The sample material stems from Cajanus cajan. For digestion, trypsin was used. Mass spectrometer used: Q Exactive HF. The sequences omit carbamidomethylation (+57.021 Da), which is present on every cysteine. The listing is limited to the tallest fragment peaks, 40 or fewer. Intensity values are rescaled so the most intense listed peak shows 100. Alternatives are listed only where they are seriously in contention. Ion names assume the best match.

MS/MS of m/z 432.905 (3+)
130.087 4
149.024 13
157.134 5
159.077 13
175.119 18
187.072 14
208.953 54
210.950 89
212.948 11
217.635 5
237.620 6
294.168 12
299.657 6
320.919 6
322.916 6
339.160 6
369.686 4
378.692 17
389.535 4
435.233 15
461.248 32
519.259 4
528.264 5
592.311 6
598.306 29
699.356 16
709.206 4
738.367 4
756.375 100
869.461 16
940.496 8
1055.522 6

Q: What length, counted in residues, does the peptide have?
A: 12 amino acid residues.

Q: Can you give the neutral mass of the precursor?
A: 1295.693 Da, obtained as 3 × (m/z − 1.00728).

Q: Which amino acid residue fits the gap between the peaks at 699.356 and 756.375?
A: A difference of 57.019 is observed; it matches glycine (G), residue mass 57.021.

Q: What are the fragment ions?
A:
- y1, 175.12
- y4, 461.25
- y5, 598.31
- y5++, 299.66
- y6, 699.36
- y7, 756.38
- y7++, 378.69
- y8, 869.46
- y8++, 435.23
- y9, 940.50
- y10, 1055.52
- y10++, 528.26
- y11++, 592.31
- y7-H2O, 738.37
- y7-H2O++, 369.69
- y10-H2O++, 519.26
- int. GT, 159.08
- int. DA, 187.07

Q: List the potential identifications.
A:
  IKDAIGTHNTAR	0.99

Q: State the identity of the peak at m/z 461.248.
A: For m/z 461.248, the assignment is y4: the last 4 residues (NTAR), charge 1+.

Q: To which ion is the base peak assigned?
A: The annotation at m/z 756.375 is y7, which stands for the last 7 residues (GTHNTAR), charge 1+.